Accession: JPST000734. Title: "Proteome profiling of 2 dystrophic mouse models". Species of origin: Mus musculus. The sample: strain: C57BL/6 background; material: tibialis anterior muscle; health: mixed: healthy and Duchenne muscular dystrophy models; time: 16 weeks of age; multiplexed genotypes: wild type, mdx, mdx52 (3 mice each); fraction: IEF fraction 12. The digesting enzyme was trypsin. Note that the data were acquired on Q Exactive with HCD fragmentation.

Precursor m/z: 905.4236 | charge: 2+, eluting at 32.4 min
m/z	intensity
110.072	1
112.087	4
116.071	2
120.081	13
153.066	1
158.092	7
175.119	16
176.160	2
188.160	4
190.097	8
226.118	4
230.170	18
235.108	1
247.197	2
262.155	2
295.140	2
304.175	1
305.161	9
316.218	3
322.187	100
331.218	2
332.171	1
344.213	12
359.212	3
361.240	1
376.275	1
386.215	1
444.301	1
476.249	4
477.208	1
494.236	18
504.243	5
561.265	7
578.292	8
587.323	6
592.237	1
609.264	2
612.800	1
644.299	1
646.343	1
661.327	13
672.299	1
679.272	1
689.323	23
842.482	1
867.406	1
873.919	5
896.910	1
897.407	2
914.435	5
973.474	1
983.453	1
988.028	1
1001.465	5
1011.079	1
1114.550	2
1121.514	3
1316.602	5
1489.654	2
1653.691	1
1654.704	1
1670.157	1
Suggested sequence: (tmt)-NC(cam)GQPQSLSN(deam)GDFR
Probability: 99%
Backbone bonds with an ion: 11 of 13 | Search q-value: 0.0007 | Observed mass: 1808.833 Da | Residues whose order the peaks leave open: P5-Q6, G11-D12
Annotation: 112.087 (Imm-R-NH3); 120.081 (Imm-F); 158.092 (y1-NH3); 175.119 (y1); 226.118 (internal QP); 230.170 (tag ion); 304.175 (y2-H2O); 305.161 (y2-NH3); 316.218 (a1); 322.187 (y2); 344.213 (b1); 476.249 (a2); 477.208 (y4-NH3); 494.236 (y4); 504.243 (b2); 561.265 (b3); 592.237 (y5-NH3); 609.264 (y5); 661.327 (a4); 672.299 (b4-NH3); 679.272 (y6-NH3); 689.323 (b4); 896.910 (precursor-NH3++); 897.407 (b6-NH3); 914.435 (b6); 973.474 (a7); 983.453 (b7-H2O); 1001.465 (b7); 1114.550 (b8); 1121.514 (y10); 1316.602 (b10)